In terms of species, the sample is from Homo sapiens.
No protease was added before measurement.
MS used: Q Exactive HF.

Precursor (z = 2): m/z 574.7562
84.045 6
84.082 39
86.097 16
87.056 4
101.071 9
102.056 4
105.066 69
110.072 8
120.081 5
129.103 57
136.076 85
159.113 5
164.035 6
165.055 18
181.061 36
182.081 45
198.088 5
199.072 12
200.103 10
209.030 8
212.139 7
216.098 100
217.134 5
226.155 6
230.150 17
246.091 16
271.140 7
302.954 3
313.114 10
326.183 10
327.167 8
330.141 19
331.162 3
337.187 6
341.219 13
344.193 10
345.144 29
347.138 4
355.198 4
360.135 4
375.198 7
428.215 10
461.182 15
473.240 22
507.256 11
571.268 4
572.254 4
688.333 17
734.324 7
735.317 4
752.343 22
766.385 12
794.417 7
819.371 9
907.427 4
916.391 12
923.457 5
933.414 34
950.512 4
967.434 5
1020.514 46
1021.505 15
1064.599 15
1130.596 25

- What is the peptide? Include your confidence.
  SQNMNTKYY
Confidence in the match: 99%

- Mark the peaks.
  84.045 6 Q-NH3 immonium
84.082 39 K-NH3 immonium
86.097 16 ?
87.056 4 N immonium
101.071 9 Q immonium
102.056 4 ?
105.066 69 ?
110.072 8 ?
120.081 5 ?
129.103 57 ?
136.076 85 Y immonium
159.113 5 ?
164.035 6 ?
165.055 18 ?
181.061 36 ?
182.081 45 y1
198.088 5 b2-H2O
199.072 12 b2-NH3
200.103 10 ?
209.030 8 ?
212.139 7 int. TK-H2O
216.098 100 b2
217.134 5 ?
226.155 6 ?
230.150 17 int. TK
246.091 16 int. NM
271.140 7 ?
302.954 3 ?
313.114 10 b3-NH3
326.183 10 int. NTK-H2O
327.167 8 ?
330.141 19 b3
331.162 3 ?
337.187 6 ?
341.219 13 ?
344.193 10 int. NTK
345.144 29 y2
347.138 4 int. MNT
355.198 4 ?
360.135 4 int. NMN
375.198 7 ?
428.215 10 ?
461.182 15 b4
473.240 22 y3
507.256 11 int. NTKY
571.268 4 ?
572.254 4 ?
688.333 17 y5
734.324 7 ?
735.317 4 ?
752.343 22 ?
766.385 12 ?
794.417 7 ?
819.371 9 y6
907.427 4 ?
916.391 12 y7-NH3
923.457 5 ?
933.414 34 y7
950.512 4 ?
967.434 5 b8
1020.514 46 ?
1021.505 15 ?
1064.599 15 ?
1130.596 25 ?

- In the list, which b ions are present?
  b2, b3, b4 and b8.

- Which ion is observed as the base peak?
  It is b2 at m/z 216.098: the first 2 residues (SQ), charge 1+.